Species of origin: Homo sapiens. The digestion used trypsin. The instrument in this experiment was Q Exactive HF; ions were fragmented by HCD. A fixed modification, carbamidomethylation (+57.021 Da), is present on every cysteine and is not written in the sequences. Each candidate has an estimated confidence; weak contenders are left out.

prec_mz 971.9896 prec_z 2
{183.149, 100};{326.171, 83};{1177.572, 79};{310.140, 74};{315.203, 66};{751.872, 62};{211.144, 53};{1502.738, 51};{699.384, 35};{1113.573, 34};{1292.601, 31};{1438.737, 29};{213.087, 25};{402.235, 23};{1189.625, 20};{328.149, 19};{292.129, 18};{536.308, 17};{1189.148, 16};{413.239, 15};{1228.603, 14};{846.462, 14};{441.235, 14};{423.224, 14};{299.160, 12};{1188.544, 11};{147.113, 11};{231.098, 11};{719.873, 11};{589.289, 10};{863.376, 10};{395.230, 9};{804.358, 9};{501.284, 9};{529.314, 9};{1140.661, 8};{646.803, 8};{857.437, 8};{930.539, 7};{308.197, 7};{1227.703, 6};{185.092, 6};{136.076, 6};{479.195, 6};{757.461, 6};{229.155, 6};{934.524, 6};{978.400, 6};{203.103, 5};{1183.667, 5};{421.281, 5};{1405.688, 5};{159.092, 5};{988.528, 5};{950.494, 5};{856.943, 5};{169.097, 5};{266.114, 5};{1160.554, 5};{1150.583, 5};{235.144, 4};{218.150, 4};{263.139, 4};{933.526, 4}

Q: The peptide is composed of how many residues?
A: The peptide is 17 residues long.

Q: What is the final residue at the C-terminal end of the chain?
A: It is lysine (K).

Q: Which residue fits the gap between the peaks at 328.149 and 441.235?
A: That is a gap of 113.086, so it matches leucine or isoleucine (L/I) (residue mass 113.084).

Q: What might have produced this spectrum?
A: ETPLPIDPSM(+15.99)FPTWPAK [almost certain, 99%]

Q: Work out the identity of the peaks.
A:
y1	147.11
W immonium	159.09
PA internal	169.10
PL-CO internal	183.15
PS internal	185.09
a2	203.10
PL internal	211.14
b2-H2O	213.09
y2	218.15
b2	231.10
PLP internal	308.20
b3-H2O	310.14
y3	315.20
PID internal	326.17
b3	328.15
a4	413.24
PLPI internal	421.28
b4-H2O	423.22
b4	441.24
PSM(+15.99)F internal	479.20
y4	501.28
PLPID internal	536.31
y10 2+	589.29
y11 2+	646.80
y6	699.38
y13-CH4SO 2+	719.87
y13 2+	751.87
y15 2+	856.94
y10-CH4SO	1113.57
y10-NH3	1160.55
y10	1177.57
y11-CH4SO	1228.60
y11	1292.60
y12	1405.69
y13-CH4SO	1438.74
y13	1502.74

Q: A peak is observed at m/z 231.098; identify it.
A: m/z: 231.098 | Ion: b2 | Description: the first 2 residues (ET), charge 1+